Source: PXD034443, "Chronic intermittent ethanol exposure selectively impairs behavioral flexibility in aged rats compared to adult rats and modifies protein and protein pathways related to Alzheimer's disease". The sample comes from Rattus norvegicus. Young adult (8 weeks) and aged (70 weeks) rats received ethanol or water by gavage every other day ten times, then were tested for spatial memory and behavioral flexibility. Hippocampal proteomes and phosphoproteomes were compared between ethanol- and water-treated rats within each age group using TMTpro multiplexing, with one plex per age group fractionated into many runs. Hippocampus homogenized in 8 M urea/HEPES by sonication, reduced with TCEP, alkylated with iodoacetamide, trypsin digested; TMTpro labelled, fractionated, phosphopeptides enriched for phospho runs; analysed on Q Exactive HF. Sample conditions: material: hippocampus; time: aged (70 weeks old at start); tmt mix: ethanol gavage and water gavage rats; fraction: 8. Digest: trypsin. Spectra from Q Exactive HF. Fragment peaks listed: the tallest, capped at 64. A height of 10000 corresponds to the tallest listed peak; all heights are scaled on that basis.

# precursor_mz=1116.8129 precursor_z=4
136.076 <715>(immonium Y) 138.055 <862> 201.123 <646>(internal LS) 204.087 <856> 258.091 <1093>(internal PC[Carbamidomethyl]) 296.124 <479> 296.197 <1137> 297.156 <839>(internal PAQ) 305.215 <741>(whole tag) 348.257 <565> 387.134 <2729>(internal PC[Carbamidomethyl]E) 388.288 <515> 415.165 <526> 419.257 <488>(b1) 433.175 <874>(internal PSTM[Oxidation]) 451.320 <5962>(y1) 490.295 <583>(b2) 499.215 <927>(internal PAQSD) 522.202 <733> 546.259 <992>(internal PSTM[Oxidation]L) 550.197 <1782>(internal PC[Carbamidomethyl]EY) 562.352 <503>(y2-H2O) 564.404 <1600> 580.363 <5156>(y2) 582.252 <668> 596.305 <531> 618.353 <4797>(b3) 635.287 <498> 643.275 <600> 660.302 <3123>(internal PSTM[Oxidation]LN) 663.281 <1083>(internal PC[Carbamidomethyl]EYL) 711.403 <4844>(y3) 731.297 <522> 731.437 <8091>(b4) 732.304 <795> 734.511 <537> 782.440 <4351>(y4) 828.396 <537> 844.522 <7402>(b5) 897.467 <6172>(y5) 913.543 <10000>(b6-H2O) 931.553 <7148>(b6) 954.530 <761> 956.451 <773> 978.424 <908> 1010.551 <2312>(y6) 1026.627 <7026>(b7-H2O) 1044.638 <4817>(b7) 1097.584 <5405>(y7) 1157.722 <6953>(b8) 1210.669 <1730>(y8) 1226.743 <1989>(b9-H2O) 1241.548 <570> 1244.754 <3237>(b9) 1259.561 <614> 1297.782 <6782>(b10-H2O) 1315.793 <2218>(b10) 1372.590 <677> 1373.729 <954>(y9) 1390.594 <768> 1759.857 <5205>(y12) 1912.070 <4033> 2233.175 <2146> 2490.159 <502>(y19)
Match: [TMTpro]-NAQLLSLISAPSTM[Oxidation]LNPAQSDTMPC[Carbamidomethyl]EYLSLDAMEK[TMTpro]
Confidence: 60%
Alternatives: [TMTpro]-NAQLLSLISAPSTMLNPAQSDTM[Oxidation]PC[Carbamidomethyl]EYLSLDAMEK[TMTpro] (prob. 40%)
Source protein: Nck-associated protein 1 (Nckap1, P55161) | Measured neutral mass: 4463.222 Da